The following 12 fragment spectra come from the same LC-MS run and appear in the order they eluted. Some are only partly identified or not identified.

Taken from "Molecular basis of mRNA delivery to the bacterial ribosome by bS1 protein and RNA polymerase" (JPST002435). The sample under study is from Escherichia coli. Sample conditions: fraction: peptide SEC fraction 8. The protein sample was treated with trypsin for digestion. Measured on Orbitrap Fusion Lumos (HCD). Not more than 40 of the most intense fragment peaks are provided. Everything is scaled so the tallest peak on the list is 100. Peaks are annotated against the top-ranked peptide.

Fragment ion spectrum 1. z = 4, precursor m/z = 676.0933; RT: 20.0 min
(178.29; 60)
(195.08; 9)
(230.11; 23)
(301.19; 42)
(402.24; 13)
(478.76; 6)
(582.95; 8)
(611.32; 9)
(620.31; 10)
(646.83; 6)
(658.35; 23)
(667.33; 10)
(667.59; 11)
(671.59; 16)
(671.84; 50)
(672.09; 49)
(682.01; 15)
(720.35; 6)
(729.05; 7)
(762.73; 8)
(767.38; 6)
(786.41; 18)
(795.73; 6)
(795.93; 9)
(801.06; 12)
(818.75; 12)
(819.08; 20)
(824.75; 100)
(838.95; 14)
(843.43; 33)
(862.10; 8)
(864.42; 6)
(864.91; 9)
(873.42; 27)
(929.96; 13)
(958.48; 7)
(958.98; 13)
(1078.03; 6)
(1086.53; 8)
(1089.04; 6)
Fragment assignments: nothing assigned
Shortlist: none found

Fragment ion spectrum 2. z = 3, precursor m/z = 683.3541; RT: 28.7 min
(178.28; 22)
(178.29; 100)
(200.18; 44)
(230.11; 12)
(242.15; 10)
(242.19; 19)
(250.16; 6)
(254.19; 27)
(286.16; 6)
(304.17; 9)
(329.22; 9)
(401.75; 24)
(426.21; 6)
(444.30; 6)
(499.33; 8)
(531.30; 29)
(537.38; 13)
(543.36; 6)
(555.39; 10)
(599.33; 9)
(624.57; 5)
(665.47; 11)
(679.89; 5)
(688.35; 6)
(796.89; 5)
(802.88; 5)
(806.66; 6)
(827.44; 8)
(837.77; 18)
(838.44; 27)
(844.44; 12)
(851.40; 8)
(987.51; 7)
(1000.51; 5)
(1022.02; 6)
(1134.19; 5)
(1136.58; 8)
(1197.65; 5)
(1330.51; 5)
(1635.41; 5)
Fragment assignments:
| m/z | ion |
|---|---|
| 444.30 | y4 |
| 543.36 | y5 +V |
| 987.51 | y9 |
| 1197.65 | y11 +PL |
| 599.33 | y11^2+ |
| 851.40 | b9 |
| 426.21 | b9^2+ |
| 802.88 | b16^2+ |
Shortlist: {"AGKEEAHGAPLGEEEVALAR[Methyl]": "35%"}

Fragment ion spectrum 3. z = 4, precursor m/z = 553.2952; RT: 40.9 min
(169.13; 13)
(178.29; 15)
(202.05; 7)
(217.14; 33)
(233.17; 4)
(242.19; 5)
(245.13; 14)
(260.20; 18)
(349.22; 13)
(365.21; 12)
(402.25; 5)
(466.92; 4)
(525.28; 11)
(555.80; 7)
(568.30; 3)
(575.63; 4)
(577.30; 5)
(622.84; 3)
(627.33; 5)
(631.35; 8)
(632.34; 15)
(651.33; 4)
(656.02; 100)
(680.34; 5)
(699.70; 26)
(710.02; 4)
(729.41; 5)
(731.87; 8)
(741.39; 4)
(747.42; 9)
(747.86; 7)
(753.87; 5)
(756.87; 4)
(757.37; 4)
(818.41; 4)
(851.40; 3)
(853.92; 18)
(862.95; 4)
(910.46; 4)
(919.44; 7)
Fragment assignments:
| m/z | ion |
|---|---|
| 260.20 | y2 +IK |
| 555.80 | y10^2+ |
| 627.33 | y11^2+ +E[Methyl] |
| 741.39 | y13^2+ +DI |
| 862.95 | y15^2+ +DK |
| 575.63 | y15^3+ |
| 632.34 | y17^3+ +GI |
| 656.02 | y18^3+ +A |
| 699.70 | y19^3+ +M |
| 245.13 | b2 +IM |
| 242.19 | y2-H2O |
| 217.14 | a2 |
Shortlist: {"IMAGIDKDIE[Methyl]GEARPQPDIK": "35%"}

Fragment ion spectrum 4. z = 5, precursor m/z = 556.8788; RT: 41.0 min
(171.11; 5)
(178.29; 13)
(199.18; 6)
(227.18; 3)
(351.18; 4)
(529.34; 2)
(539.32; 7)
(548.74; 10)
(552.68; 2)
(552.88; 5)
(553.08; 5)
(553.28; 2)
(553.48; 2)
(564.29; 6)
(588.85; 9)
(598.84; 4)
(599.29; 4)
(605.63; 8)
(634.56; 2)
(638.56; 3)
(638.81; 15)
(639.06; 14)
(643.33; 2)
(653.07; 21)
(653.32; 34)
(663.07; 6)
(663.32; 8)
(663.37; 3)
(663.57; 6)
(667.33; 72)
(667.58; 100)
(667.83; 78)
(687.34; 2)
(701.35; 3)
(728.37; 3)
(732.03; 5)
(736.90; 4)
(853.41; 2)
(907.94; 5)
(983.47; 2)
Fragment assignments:
| m/z | ion |
|---|---|
| 564.29 | y4 |
| 701.35 | y5 +H |
| 351.18 | y5^2+ |
| 171.11 | b2 +LG |
Shortlist: {"LGGPNFH[Oxidation]EIPINRPTC[Carbamidomethyl]PYHNFQR": "10%", "LGGPNFHEIP[Oxidation]INRPTC[Carbamidomethyl]PYHNFQR": "5%", "LGGPNFHEIPINRP[Oxidation]TC[Carbamidomethyl]PYHNFQR": "5%", "LGGP[Oxidation]NFHEIPINRPTC[Carbamidomethyl]PYHNFQR": "5%"}
The site of the modification is ambiguous.

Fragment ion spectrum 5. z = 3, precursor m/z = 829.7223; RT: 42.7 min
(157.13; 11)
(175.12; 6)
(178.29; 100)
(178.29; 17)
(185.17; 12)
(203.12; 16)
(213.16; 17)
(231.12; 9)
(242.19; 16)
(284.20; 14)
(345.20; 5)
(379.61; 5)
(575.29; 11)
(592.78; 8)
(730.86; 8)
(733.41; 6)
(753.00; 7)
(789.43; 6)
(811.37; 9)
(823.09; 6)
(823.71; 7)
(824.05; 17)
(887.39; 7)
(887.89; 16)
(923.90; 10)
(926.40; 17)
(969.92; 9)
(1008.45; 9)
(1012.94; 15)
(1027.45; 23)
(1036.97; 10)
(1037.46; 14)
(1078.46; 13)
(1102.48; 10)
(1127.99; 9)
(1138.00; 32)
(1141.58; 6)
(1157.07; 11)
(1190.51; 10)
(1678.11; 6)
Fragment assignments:
| m/z | ion |
|---|---|
| 175.12 | y1 +R |
| 811.37 | y7 |
| 926.40 | y8 +D |
| 1027.45 | y9 +T |
| 1190.51 | y10 +Y |
| 1008.45 | y18^2+ |
| 1036.97 | y19^2+ +G |
| 1102.48 | y20^2+ +M |
| 1138.00 | y21^2+ +A |
| 213.16 | b2 +LV |
| 284.20 | b3 +A |
| 592.78 | b12^2+ |
| 730.86 | b14^2+ +LY |
| 185.17 | a2 |
| 823.71 | precursor-H2O^3+ |
| 824.05 | precursor-NH3^3+ |
| 1037.46 | y19^2+ M+1 |
Shortlist: {"LVAMGGIGHTSC[Carbamidomethyl]LYTDQDN[Ammonia-loss]QPAR": "25%", "LVAMGGIGHTSC[Carbamidomethyl]LYTDQDNQ[Ammonia-loss]PAR": "5%", "LVAMGGIGHTSC[Carbamidomethyl]LYTDQ[Ammonia-loss]DNQPAR": "5%"}
The site of the modification is ambiguous.

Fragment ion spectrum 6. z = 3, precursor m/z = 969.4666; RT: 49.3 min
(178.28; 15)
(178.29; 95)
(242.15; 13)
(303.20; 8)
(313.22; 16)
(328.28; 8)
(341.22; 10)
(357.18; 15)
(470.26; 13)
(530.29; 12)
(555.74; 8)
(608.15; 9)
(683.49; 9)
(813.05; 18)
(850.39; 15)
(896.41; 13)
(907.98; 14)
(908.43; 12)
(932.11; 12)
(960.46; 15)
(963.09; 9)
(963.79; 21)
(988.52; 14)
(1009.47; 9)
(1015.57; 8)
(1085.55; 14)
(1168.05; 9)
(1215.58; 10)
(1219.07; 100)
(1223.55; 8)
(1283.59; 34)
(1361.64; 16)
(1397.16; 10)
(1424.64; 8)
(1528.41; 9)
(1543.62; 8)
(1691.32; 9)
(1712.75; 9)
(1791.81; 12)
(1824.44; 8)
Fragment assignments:
| m/z | ion |
|---|---|
| 530.29 | y4 |
| 1085.55 | y9 |
| 1791.81 | y15 |
| 896.41 | y15^2+ |
| 960.46 | y16^2+ +K |
| 1219.07 | y20^2+ |
| 1283.59 | y21^2+ +E |
| 1361.64 | y23^2+ +GV |
| 1397.16 | y24^2+ +A |
| 242.15 | b3 +IAG |
| 341.22 | b4 +V |
| 470.26 | b5 +E |
| 1215.58 | b22-H2O^2+ |
| 313.22 | a4 |
| 963.79 | precursor-NH3^3+ |
| 357.18 | internal AGVE |
Shortlist: {"IAGVEPYQEKPGEEYMNEAQLAHFR": "90%"}
PTMs: none | Molecular formula: C129H192N34O41S | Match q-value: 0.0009 | Species: Escherichia coli | Cleavage: one end was not made by the enzyme

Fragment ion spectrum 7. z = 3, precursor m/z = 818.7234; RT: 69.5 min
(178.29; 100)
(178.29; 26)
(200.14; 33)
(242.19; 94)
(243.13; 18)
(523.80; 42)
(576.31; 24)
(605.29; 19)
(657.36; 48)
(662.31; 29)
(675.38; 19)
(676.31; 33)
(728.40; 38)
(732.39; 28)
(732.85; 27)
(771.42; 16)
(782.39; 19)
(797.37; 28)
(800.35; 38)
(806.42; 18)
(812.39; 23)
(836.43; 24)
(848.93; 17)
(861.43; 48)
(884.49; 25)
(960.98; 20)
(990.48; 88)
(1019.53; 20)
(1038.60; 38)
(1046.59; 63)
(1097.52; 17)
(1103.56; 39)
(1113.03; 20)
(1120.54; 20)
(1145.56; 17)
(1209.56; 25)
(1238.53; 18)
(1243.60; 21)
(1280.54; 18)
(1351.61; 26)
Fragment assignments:
| m/z | ion |
|---|---|
| 576.31 | y6 |
| 675.38 | y7 +V |
| 806.42 | y8 +M |
| 1019.53 | y11 +GGV |
| 657.36 | y7-H2O |
| 812.39 | precursor-H2O^3+ |
Shortlist: {"M[Oxidation]SDEPSYSPPVDIGGVMVGGTVSR via the M+1 peak": "50%"}

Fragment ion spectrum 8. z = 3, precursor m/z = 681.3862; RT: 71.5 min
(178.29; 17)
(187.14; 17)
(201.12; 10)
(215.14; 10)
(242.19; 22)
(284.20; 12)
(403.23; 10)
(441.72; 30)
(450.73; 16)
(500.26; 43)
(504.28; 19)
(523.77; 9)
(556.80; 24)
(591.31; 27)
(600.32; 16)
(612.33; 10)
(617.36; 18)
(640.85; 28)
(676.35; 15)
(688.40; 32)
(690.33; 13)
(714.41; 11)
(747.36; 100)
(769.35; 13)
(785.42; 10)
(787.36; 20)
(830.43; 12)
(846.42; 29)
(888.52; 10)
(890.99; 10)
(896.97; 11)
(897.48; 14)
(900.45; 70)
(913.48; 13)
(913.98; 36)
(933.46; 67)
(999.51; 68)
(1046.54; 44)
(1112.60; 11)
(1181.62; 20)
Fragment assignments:
| m/z | ion |
|---|---|
| 403.23 | y3 +IDR |
| 504.28 | y4 +T |
| 617.36 | y5 +L |
| 688.40 | y6 +A |
| 888.52 | y8 +SL |
| 201.12 | b2 +LS |
| 714.41 | b6 |
| 612.33 | b11-H2O^2+ |
Shortlist: {"LSE[Methyl]KELPLTESLALTIDR": "20%", "LSEKE[Methyl]LPLTESLALTIDR": "20%"}
The site of the modification is ambiguous.

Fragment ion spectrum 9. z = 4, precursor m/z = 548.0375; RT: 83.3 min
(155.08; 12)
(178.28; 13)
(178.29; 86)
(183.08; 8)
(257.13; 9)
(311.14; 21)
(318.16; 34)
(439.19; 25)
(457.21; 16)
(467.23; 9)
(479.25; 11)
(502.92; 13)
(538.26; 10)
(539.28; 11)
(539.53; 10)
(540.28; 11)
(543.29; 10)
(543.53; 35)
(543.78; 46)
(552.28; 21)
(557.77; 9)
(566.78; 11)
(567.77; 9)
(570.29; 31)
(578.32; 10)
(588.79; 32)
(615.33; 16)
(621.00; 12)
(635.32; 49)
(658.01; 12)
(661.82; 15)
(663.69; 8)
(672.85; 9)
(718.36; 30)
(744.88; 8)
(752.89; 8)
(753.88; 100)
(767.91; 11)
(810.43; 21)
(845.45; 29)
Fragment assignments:
| m/z | ion |
|---|---|
| 467.23 | y3 +YER |
| 538.26 | y4 +A |
| 635.32 | y5 +P |
| 318.16 | y5^2+ |
| 845.45 | y7 +PL |
| 661.82 | y11^2+ |
| 718.36 | y12^2+ +L |
| 753.88 | y13^2+ +A |
| 810.43 | y14^2+ +L |
| 457.21 | b4 |
| 570.29 | b5 +L |
| 744.88 | y13-H2O^2+ |
| 183.08 | b2-H2O |
| 311.14 | b3-H2O |
| 439.19 | b4-H2O |
| 552.28 | b5-H2O |
| 543.53 | precursor-H2O^4+ |
| 543.78 | precursor-NH3^4+ |
| 257.13 | internal QQ |
Shortlist: {"EAQQLLALENPLPLPAYER with an aluminium ion in place of three protons (+23.958 Da); the site is not settled": "90%"}
Species: Escherichia coli

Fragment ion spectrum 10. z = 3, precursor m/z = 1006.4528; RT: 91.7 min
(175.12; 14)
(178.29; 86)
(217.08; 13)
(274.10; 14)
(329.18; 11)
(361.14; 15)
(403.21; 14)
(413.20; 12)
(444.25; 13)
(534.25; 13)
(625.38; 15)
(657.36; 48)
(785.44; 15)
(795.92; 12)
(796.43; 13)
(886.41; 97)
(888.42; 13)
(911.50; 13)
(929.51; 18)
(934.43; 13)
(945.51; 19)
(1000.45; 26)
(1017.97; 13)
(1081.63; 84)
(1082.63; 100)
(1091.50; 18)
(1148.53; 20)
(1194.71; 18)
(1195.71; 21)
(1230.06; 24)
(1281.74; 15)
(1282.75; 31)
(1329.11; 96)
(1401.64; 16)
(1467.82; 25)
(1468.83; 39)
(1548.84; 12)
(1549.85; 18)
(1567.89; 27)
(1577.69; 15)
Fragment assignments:
| m/z | ion |
|---|---|
| 175.12 | y1 +R |
| 625.38 | y5 |
| 1577.69 | y12 |
| 888.42 | y14^2+ +VV |
| 1017.97 | y16^2+ +C[Carbamidomethyl]V |
| 1091.50 | y17^2+ +F |
| 1148.53 | y18^2+ +N |
| 1230.06 | y19^2+ +Y |
| 1329.11 | y21^2+ +PT |
| 934.43 | y23^3+ +GS |
| 217.08 | b2 +TD |
| 274.10 | b3 +G |
| 361.14 | b4 +S |
| 1000.45 | precursor-H2O^3+ |
Shortlist: {"TDGSPTYNFC[Carbamidomethyl]VVVDDW[Dioxidation]DM[Oxidation]EITHVIR": "35%"}

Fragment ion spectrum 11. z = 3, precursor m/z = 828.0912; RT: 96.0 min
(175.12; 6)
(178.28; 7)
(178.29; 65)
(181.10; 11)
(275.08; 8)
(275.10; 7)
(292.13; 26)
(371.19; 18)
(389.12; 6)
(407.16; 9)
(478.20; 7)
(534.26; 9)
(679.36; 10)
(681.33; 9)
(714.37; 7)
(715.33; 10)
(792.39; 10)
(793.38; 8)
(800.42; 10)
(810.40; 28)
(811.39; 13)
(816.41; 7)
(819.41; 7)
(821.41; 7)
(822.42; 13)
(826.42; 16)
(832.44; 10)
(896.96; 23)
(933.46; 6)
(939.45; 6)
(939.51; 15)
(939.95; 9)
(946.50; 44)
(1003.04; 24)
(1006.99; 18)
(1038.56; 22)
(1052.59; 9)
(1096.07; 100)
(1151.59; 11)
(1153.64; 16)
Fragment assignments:
| m/z | ion |
|---|---|
| 534.26 | y9^2+ |
| 832.44 | y14^2+ |
| 896.96 | y15^2+ +E |
| 946.50 | y16^2+ +V |
| 1003.04 | y17^2+ +L |
| 1038.56 | y18^2+ +A |
| 1096.07 | y19^2+ +D |
| 292.13 | b2 +YQ |
| 407.16 | b3 +D |
| 478.20 | b4 +A |
| 1151.59 | y20-NH3^2+ |
| 275.10 | b2-NH3 |
| 822.42 | precursor-NH3^3+ |
Shortlist: {"YQDALVELAE[Methyl]LREPVDAFFDK": "15%", "YQDALVELAELRE[Methyl]PVDAFFDK": "10%", "YQDALVELAELR[Methyl]EPVDAFFDK": "5%"}
The site of the modification is ambiguous.

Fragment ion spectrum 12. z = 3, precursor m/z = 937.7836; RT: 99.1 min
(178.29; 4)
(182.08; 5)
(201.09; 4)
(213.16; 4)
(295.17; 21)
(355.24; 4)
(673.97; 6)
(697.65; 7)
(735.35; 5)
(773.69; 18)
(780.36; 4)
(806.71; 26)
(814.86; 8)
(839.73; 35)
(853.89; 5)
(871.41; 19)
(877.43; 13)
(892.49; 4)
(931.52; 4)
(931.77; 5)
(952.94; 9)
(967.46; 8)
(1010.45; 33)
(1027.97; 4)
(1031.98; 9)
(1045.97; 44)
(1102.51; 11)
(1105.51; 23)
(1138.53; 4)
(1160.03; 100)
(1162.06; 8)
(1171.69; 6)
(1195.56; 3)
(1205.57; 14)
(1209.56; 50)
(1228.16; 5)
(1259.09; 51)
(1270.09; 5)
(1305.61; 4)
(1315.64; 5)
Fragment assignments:
| m/z | ion |
|---|---|
| 182.08 | y1 +Y |
| 295.17 | y2 +L |
| 1138.53 | b10 |
| 814.86 | b14^2+ |
| 871.41 | b15^2+ +L |
| 952.94 | b16^2+ +Y |
| 1010.45 | b17^2+ +D |
| 1045.97 | b18^2+ +A |
| 1102.51 | b19^2+ +L |
| 1160.03 | b20^2+ +D |
| 1209.56 | b21^2+ +V |
| 1259.09 | b22^2+ +V |
| 1315.64 | b23^2+ +L |
| 213.16 | internal VL |
Shortlist: {"TYLNGDHVTHPDFMLYDALDVVLY": "90%"}
PTMs: none | Molecular formula: C130H187N29O39S | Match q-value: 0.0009 | Species: Schistosoma japonicum | Cleavage: one end was not made by the enzyme